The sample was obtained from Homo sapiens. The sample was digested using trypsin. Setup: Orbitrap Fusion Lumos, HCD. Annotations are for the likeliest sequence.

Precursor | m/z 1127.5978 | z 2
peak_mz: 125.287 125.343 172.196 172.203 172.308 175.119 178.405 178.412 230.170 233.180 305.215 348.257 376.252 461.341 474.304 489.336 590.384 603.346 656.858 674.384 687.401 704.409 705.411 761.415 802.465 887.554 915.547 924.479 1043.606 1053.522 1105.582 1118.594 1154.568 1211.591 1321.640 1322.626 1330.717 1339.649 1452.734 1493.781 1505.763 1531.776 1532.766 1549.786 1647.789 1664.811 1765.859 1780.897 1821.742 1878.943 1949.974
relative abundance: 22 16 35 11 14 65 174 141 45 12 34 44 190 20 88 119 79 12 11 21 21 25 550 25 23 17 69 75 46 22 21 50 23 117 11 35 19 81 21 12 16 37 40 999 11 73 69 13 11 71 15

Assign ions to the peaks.
1549.79: y14, 705.41: b4, 376.25: b1, 489.34: b2, 1211.59: y11, 474.30: y4, 1339.65: y12, 590.38: b3, 924.48: y8, 1664.81: y15, 1878.94: y17, 915.55: b6, 1765.86: y16, 175.12: y1, 1118.59: prec-H2O++, 1043.61: b7, 348.26: a1, 1532.77: y14-NH3, 1531.78: y14-H2O, 1322.63: y12-NH3, 305.22: whole tag, 761.42: y7, 802.47: b5, 1154.57: y10, 1053.52: y9, 1452.73: y13, 674.38: y6, 687.40: b4-H2O, 461.34: a2, 1330.72: b10, 887.55: a6, 1780.90: b14, 1493.78: b11, 603.35: y5, 1321.64: y12-H2O, 1647.79: y15-NH3

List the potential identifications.
[+304.2071]-ALTDPIQGTEYSAESLVR
Reliability: firm

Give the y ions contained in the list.
y1, y4, y5, y6, y7, y8, y9, y10, y11, y12, y13, y14, y15, y16 and y17.

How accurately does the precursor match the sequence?
A theoretical m/z of 1127.5979 puts the error at -0.1 ppm.